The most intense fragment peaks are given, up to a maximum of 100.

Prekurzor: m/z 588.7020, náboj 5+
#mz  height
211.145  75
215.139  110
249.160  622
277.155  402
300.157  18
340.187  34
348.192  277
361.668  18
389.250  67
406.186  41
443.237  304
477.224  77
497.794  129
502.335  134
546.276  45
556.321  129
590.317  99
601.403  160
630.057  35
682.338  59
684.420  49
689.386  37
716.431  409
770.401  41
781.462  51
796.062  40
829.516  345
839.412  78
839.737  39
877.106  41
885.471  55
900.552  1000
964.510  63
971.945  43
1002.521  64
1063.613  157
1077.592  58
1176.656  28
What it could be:
1. LTPLEACAHSFFDELRDPNVKLPNGR (90%)
PTMs: none; Elemental formula: C130H203N37O39S; Calculated mass: 2938.4760 Da; Share of listed intensity explained: 16%; Bonds covered: 8 of 25; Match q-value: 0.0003; Protein: Glycogen synthase kinase-3 beta (Gsk3b, Q9WV60); Residues: 329-354; Taxon: Mus musculus; Measured neutral mass: 2938.474 Da
Marked peaks: 215.139: b2; 443.237: y4; 497.794: y9 2+; 556.321: y5; 684.420: y6; 796.062: y21 3+; 885.471: y15 2+; 1002.521: y17 2+

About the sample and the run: Species sampled: Mus musculus. Recorded for this sample: material: nuclear extract; extract: GFP-trap immunoprecipitate. The proteins were cleaved with trypsin. Tandem mass spectra were obtained on Q Exactive HF-X by means of HCD fragmentation.